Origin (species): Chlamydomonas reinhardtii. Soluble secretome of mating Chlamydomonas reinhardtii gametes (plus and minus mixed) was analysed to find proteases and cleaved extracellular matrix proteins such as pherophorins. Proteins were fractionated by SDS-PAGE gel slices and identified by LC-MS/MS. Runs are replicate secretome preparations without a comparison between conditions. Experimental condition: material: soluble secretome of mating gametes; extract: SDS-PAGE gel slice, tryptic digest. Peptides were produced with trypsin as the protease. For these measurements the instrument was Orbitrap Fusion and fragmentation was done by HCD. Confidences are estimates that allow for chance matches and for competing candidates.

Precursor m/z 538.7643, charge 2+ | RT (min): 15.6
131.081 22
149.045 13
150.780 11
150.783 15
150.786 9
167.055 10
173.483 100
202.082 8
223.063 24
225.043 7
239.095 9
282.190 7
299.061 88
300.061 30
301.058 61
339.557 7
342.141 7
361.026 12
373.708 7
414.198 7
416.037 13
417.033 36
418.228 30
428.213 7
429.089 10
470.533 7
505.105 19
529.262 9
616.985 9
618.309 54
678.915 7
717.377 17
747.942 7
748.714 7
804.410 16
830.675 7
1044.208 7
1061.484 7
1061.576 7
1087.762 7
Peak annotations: a2 131.081 | b4-H2O 342.141 | y4 418.228 | y5-H2O 529.262 | y6 618.309 | y7 717.377 | y8 804.410
Match: SANSVAEPSSK (fairly high, 90%)
Calculated monoisotopic mass: 1075.5146 Da; Precursor mass error: -0.5 ppm; Matched intensity: 21%; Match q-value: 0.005; Precursor neutral mass: 1075.514 Da; Cleavage: one end was not made by the enzyme; Residues the ladder does not order: S1-N3, A6-E7, P8-K11